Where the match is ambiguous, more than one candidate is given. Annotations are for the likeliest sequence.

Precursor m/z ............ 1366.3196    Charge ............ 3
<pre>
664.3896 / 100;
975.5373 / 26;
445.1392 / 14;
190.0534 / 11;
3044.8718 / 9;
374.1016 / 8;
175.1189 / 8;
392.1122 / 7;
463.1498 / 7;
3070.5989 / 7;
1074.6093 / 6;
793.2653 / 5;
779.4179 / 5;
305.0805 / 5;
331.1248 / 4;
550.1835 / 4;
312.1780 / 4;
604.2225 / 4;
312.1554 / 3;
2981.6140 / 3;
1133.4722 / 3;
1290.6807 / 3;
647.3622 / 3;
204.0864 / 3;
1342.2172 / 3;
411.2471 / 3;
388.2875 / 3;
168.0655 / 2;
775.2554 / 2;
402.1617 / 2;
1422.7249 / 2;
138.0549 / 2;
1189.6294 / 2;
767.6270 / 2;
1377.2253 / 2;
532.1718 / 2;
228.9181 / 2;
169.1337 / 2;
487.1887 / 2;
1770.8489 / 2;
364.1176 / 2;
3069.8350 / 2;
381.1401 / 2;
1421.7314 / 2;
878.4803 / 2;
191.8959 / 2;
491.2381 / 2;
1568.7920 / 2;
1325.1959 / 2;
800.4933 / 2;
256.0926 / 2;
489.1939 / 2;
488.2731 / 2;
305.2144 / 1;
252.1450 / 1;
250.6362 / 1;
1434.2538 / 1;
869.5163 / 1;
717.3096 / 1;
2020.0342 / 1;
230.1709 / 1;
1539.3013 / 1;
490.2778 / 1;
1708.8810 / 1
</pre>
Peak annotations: 664.3896 -> y6 | 975.5373 -> y9 | 445.1392 -> b4-H2O | 190.0534 -> b1 | 374.1016 -> b3-H2O | 175.1189 -> y1 | 392.1122 -> b3 | 463.1498 -> b4 | 1074.6093 -> y10 | 793.2653 -> b7 | 779.4179 -> y7 | 305.0805 -> b2 | 331.1248 -> internal-SQD | 550.1835 -> b5 | 312.1780 -> y2 | 312.1554 -> internal-DVP | 1133.4722 -> b10 | 1290.6807 -> y12 | 647.3622 -> y6-NH3 | 1342.2172 -> y22++ | 411.2471 -> y3 | 775.2554 -> b7-H2O | 402.1617 -> internal-ASQD | 1422.7249 -> y13 isotope | 1189.6294 -> y11 | 532.1718 -> b5-H2O | 1770.8489 -> y16 | 364.1176 -> a3 | 1421.7314 -> y13 | 878.4803 -> y8 | 1568.7920 -> y14 | 800.4933 -> internal-PNK(+304.21)GV | 488.2731 -> y9++ | 305.2144 -> intact tag | 490.2778 -> internal-PGVVH
Candidate peptides:
1. (+42.01)-M(+15.99)DSASQDINLNS(+79.97)PNK(+304.21)GVLSDFMTDVPVDPGVVHR: 0.99
PTMs: acetylation on the N-terminus, oxidation on M1, phosphorylation on S12 and a TMTpro tag on K15
Chemical formula: C165[13C]7H276N45[15N]2O62PS2
Monoisotopic mass: 4095.9244 Da
Error: +3.1 ppm
Bond coverage: 21 of 33
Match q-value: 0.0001
Protein match: Tumor protein D54 (Tpd52l2, Q9CYZ2)
Protein positions: 1-34
Observed mass: 4095.937 Da
Residues whose order the peaks leave open: Q6-D7, I8-L10, N11-S12, P13-L18, S19-D20, P29-V31

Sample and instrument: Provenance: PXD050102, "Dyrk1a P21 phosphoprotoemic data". Species: Mus musculus. Whole brains snap-frozen, trypsin-digested, fractionated by solid-phase extraction; phosphopeptides enriched by site-specific antibody immunoaffinity (protein A beads); LC-MS/MS on Orbitrap Fusion. Recorded for this sample: material: whole brain; time: postnatal day 21; extract: phosphopeptide immunoaffinity enrichment. Cleaved with trypsin. Setup: Orbitrap Fusion, HCD.